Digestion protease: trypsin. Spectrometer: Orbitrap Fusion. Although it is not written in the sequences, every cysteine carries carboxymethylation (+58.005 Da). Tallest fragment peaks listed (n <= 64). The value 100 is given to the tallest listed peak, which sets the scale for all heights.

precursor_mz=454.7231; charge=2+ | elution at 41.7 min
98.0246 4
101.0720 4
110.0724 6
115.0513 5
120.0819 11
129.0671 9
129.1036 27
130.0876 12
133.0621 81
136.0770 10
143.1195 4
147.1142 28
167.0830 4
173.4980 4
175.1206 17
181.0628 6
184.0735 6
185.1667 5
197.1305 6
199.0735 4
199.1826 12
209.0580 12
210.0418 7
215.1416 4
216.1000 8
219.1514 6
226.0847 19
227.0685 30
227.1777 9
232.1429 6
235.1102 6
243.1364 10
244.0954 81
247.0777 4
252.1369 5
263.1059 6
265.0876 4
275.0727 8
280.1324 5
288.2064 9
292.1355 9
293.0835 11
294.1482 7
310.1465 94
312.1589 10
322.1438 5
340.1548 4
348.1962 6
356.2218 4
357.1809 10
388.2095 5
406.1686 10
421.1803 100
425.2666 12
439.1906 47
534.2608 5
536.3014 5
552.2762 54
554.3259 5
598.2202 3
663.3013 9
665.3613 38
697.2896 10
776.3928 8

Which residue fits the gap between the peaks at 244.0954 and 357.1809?
Delta = 113.0855; match: leucine or isoleucine (L/I) (residue mass 113.0841).

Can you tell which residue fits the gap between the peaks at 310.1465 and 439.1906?
The difference is 129.0441, which corresponds to glutamate (E), residue mass 129.0426.

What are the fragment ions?
m/z 147.1142: y1 +K
m/z 310.1465: y2 +M[Dioxidation]
m/z 439.1906: y3 +E
m/z 552.2762: y4 +I
m/z 665.3613: y5 +L
m/z 244.0954: b2 +DQ
m/z 357.1809: b3 +L
m/z 129.1036: y1-H2O
m/z 130.0876: y1-NH3
m/z 292.1355: y2-H2O
m/z 421.1803: y3-H2O
m/z 534.2608: y4-H2O
m/z 776.3928: y6-NH3
m/z 388.2095: y6-H2O^2
m/z 226.0847: b2-H2O
m/z 227.0685: b2-NH3
m/z 340.1548: b3-NH3
m/z 216.1000: a2
m/z 199.1826: int LI-CO
m/z 215.1416: int IE-CO
m/z 227.1777: int LI
m/z 243.1364: int IE
m/z 265.0876: int EM[Dioxidation]-CO
m/z 275.0727: int EM[Dioxidation]-H2O
m/z 293.0835: int EM[Dioxidation]
m/z 356.2218: int LIE
m/z 406.1686: int IEM[Dioxidation]
m/z 101.0720: immonium Q

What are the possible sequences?
DQLIEM[Dioxidation]K
How sure: 90%
Other contenders: n/a

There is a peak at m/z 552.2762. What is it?
The peak at m/z 552.2762 belongs to y4, i.e. the last 4 residues (IEMK), charge 1+.

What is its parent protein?
Fibrinogen alpha chain (A0A8D1JIP8), residues 162 to 168; number of other genes with the same peptide: 15.

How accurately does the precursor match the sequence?
Using the theoretical m/z of 454.7233, one obtains an error of -0.5 ppm.